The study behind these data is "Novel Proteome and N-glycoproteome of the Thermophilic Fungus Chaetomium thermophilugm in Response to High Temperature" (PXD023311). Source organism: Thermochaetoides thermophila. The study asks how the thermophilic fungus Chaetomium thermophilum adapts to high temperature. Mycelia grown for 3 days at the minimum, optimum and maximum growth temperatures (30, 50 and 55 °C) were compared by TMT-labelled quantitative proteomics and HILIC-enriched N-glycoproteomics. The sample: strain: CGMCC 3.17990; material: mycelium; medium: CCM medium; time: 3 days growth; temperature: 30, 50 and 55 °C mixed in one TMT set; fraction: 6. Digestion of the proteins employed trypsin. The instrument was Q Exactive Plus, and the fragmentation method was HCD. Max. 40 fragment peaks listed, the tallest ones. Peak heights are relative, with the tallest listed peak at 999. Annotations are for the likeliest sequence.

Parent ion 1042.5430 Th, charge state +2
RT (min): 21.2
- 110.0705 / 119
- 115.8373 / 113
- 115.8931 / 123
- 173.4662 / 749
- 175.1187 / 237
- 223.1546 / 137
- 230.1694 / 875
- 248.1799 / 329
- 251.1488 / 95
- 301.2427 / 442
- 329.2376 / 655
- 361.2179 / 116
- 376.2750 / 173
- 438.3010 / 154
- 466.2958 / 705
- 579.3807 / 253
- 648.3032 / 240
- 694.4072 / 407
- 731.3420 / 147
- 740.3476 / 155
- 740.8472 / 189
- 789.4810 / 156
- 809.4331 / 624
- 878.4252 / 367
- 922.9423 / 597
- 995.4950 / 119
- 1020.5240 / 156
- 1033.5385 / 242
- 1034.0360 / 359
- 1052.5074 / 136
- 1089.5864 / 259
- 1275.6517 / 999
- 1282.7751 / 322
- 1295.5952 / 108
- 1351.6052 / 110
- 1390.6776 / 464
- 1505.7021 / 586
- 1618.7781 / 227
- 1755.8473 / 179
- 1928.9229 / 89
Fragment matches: 175.1187 y1+ | 361.2179 y3+ | 789.4810 y7+ | 1089.5864 y10+ | 1275.6517 y12+ | 1390.6776 y13+ | 1505.7021 y14+ | 1618.7781 y15+ | 1755.8473 y16+ | 878.4252 y16++ | 329.2376 b1+ | 466.2958 b2+ | 579.3807 b3+ | 694.4072 b4+ | 809.4331 b5+ | 995.4950 b7+ | 1295.5952 b10+ | 648.3032 b10++ | 740.3476 b12-H2O++ | 301.2427 a1+ | 438.3010 a2+ | 1033.5385 p-H2O++ | 1034.0360 p-NH3++ | 223.1546 internal HI-CO | 251.1488 internal HI | 110.0705 imm(H) | 230.1694 tag ion | 740.8472 b12-H2O++ 13C
ID: (tmt)-VHIDDGEGNETTLLSVR
Confidence: very high, 99%
PTMs: a TMT 6/10/11-plex tag on the N-terminus | Elemental formula: C85[13C]4H147N24[15N]O32 | Calculated mass: 2083.0749 Da | Cleavages seen: 9 of 16 | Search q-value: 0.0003 | Protein: Nucleoporin NUP56 (NUP56, G0S8I1) | Protein's organism: Chaetomium thermophilum | Measured neutral mass: 2083.071 Da